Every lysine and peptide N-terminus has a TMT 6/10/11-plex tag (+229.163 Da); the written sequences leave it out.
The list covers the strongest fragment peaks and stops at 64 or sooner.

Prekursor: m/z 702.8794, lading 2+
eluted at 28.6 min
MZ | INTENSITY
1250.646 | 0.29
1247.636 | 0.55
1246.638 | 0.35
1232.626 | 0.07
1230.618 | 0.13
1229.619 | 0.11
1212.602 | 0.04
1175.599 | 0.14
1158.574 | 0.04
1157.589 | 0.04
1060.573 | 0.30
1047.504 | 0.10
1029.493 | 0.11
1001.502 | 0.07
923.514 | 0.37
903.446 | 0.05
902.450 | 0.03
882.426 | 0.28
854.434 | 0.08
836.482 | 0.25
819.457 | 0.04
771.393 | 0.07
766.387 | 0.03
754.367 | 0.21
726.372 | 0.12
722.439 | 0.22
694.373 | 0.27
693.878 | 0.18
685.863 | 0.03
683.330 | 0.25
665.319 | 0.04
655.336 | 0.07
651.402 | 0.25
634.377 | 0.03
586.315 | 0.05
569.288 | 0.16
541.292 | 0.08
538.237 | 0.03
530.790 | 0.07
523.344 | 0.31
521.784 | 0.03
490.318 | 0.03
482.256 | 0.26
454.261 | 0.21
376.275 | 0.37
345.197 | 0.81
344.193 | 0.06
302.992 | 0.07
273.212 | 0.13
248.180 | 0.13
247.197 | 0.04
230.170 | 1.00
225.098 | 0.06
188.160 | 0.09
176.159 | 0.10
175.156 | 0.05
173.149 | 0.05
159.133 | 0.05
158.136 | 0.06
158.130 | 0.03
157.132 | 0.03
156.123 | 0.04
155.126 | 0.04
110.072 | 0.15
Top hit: DHSNAQFK
Confidence: secure, 99%
PTMs: only the fixed ones | Chemical formula: C56[13C]8H99N15[15N]2O18 | Precursor error: -8.6 ppm | Matched intensity: 68% | Backbone bonds with an ion: 7 of 7 | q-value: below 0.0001 | Neutral mass: 1403.744 Da | Order taken from the database: none
Interpreted peaks: 110.07 imm H; 225.10 int(HS); 230.17 intact tag; 345.20 b1; 376.28 y1; 454.26 a2; 482.26 b2; 521.78 y7-H2O 2+; 523.34 y2; 530.79 y7 2+; 541.29 a3; 569.29 b3; 634.38 y3-NH3; 651.40 y3; 655.34 a4; 665.32 b4-H2O; 683.33 b4; 693.88 precursor-H2O 2+; 694.37 precursor-NH3 2+; 722.44 y4; 726.37 a5; 754.37 b5; 819.46 y5-NH3; 836.48 y5; 854.43 a6; 882.43 b6; 923.51 y6; 1001.50 a7; 1029.49 b7; 1060.57 y7

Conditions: Source organism: Equus caballus. Experimental condition: strain: Warmblood; material: gluteus medius muscle; mixed groups: myofibrillar myopathy and control horses in one TMT10 set; extract: RIPA buffer protein extract, tryptic peptides. Protein cleavage by trypsin. Data were collected on Q Exactive HF.